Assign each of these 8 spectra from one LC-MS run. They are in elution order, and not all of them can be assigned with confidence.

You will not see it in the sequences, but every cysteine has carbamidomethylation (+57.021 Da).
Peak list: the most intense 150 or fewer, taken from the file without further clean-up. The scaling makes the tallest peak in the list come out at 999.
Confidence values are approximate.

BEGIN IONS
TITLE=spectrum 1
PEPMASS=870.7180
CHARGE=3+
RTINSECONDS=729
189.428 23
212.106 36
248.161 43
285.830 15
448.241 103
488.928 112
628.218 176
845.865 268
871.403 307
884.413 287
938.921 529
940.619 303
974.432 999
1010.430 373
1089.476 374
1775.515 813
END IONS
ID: ASTSSGTAAGEEEQAEEGGRGAEEATK
Estimated confidence: 0.60
Ions assigned: 248.161: y2, 448.241: y4, 938.921: y18^2+, 974.432: y19^2+

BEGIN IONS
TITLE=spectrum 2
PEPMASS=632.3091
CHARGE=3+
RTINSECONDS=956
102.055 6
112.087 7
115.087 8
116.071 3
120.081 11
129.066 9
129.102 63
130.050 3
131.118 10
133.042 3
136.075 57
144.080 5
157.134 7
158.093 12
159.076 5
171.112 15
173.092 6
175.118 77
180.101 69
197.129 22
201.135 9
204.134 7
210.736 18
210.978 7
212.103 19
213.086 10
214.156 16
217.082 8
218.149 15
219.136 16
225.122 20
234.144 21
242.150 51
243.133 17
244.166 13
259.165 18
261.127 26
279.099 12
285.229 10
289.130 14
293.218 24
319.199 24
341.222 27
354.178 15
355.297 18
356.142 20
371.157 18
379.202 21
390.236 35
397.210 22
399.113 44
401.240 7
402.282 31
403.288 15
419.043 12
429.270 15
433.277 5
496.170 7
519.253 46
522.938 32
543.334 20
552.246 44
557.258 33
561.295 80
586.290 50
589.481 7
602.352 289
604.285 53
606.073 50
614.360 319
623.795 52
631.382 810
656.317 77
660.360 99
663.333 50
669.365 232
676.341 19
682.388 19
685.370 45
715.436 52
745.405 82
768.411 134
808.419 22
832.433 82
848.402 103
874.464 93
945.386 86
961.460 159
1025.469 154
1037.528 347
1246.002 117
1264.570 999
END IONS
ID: unassigned

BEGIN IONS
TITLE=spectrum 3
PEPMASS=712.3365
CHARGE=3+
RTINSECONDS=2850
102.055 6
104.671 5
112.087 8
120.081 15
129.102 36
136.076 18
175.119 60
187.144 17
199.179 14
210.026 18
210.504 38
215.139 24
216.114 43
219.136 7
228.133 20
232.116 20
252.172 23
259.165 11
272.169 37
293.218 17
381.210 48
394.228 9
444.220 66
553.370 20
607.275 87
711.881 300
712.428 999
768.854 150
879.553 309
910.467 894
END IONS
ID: no reliable match

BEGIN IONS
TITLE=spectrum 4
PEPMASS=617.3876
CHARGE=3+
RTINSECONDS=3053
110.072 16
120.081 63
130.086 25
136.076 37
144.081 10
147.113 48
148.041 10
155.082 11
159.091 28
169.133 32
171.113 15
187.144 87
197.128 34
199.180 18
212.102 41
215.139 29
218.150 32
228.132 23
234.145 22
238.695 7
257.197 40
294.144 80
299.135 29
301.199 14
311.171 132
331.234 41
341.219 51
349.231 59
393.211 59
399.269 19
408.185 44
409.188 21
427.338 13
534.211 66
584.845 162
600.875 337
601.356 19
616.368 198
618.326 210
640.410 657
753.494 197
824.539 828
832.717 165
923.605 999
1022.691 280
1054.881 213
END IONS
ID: none found
A peptide near this m/z would explain some peaks: NPVVAIPVVVAR/2 at m/z 617.39, with 212.102: b2, 311.171: b3, 640.410: y6, 753.494: y7, 824.539: y8, 923.605: y9

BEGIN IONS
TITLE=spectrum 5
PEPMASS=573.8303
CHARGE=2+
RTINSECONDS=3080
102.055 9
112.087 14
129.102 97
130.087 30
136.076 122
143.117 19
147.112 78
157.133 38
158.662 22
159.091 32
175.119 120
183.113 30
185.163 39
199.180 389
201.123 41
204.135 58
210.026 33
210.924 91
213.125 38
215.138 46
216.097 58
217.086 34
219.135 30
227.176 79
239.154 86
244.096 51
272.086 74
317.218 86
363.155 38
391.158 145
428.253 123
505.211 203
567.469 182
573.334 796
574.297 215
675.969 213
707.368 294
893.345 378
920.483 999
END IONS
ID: LIVNFDQIGK
Estimated confidence: 0.85
Mods: none
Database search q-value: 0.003
Ions assigned: 147.112: y1, 204.135: y2, 317.218: y3, 707.368: y6, 920.483: y8, 227.176: b2, 129.102: y1-H2O, 130.087: y1-NH3, 428.253: y4-NH3, 199.180: a2, 391.158: internal FDQ

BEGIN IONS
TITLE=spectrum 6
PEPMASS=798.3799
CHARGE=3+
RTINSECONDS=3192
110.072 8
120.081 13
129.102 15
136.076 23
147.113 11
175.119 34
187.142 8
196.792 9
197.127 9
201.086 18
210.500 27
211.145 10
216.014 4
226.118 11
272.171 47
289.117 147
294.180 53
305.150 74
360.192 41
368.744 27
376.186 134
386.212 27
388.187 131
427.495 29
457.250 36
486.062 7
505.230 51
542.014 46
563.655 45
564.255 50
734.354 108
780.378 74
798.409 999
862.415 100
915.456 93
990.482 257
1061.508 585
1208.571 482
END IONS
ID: no confident match

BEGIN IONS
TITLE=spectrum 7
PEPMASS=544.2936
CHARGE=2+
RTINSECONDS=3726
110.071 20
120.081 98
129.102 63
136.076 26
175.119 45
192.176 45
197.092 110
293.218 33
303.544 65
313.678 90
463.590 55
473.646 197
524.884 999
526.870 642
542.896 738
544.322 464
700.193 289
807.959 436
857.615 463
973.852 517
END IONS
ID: no confident match

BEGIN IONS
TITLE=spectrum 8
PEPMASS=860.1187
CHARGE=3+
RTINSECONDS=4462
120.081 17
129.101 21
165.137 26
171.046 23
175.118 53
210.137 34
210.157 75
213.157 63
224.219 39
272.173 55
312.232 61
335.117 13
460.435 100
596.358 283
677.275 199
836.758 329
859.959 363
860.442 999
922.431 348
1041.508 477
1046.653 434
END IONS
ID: unassigned

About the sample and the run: The sample originates from Chlamydomonas reinhardtii. Recorded for this sample: material: cells, membrane-enriched pellet; treatment: UV-B; time: 16 h; medium: High Salt Medium. Digestion enzyme: trypsin. Data acquired on Q Exactive HF.